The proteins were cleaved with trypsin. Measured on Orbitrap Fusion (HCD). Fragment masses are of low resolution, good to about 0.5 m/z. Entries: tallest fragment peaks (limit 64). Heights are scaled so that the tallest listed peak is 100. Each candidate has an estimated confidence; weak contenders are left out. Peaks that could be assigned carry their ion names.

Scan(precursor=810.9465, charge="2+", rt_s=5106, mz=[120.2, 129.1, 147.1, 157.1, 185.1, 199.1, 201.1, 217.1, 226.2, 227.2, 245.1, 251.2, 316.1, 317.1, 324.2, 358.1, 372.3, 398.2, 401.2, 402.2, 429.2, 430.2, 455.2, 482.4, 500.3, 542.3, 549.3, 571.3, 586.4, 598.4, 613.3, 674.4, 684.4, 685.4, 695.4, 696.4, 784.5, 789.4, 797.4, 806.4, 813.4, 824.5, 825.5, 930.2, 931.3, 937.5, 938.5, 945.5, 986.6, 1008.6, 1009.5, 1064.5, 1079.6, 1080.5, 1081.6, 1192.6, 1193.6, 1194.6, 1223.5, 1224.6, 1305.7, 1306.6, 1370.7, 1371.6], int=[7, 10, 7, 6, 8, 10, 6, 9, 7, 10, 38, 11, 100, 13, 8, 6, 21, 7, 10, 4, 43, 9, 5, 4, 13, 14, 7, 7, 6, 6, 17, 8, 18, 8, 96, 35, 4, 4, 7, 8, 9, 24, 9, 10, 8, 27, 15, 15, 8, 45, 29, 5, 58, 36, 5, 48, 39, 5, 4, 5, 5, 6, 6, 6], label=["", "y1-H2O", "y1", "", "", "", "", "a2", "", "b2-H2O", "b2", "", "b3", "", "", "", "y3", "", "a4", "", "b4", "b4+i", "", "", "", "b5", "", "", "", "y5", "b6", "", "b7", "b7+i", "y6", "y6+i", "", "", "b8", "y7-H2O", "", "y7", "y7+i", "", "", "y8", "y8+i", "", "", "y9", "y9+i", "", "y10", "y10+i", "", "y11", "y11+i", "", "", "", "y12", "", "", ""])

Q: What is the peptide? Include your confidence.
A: DEAILAALEPPEPKK - secure, 99%

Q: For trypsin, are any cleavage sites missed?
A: Missed after K14; count 1.

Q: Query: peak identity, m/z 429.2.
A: It is b4 at m/z 429.2: the first 4 residues (DEAI), charge 1+.

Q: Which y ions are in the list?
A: y1, y3, y5, y6, y7, y8, y9, y10, y11 and y12.

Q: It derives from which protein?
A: Cell division control protein 42 homolog (CDC42, P60953), residues 170 to 184.